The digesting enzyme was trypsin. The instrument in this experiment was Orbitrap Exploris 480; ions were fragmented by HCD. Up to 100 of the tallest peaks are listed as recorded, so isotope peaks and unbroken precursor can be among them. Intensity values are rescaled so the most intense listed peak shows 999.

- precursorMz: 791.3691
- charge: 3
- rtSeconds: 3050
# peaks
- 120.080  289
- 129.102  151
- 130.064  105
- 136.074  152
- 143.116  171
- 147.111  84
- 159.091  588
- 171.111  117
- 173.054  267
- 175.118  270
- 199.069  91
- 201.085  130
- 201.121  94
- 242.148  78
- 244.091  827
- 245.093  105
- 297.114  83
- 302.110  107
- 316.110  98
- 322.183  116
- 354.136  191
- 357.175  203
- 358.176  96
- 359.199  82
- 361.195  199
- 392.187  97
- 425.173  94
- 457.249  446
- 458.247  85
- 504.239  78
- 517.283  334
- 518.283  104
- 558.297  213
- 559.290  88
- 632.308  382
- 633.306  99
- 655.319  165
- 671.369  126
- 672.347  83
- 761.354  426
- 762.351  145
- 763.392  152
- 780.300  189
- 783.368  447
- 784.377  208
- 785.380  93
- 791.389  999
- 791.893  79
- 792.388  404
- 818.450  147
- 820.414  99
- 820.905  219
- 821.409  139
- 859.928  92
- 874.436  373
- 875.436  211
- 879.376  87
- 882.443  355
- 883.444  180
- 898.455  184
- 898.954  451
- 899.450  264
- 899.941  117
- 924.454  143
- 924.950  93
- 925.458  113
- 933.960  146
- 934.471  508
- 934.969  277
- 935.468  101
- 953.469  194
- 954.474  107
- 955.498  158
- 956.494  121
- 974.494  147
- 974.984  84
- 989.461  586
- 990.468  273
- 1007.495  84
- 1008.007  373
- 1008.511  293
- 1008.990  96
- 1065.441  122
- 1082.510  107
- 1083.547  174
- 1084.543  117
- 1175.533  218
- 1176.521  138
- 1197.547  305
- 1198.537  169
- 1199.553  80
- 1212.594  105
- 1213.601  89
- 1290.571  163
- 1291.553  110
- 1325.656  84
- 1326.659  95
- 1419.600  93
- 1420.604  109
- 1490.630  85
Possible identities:
#1 ALHAFDQVAEDWDLEDGVWR (99%)
Modified residues: none
Matched intensity: 38%
Bonds covered: 14 of 19
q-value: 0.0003
Observed mass: 2371.085 Da
Matched peaks: 159.091 = immonium W, 989.461 = y8, 783.368 = b7, 761.354 = y6, 632.308 = y5, 874.436 = y7, 882.443 = b8, 517.283 = y4, 1197.547 = b11, 120.080 = immonium F, 990.468 = y8 M+1, 175.118 = y1, 1175.533 = y9, 875.436 = y7 M+1, 784.377 = b7 M+1, 361.195 = y2, 953.469 = b9, 883.444 = b8 M+1, 655.319 = b6, 1290.571 = y10, 762.351 = y6 M+1, 322.183 = b3, 1420.604 = y11 M+1, 1082.510 = b10, 954.474 = b9 M+1, 518.283 = y4 M+1, 633.306 = y5 M+1, 316.110 = AED internal, 392.187 = b7^2, 785.380 = b7 M+2, 1419.600 = y11, 1490.630 = y12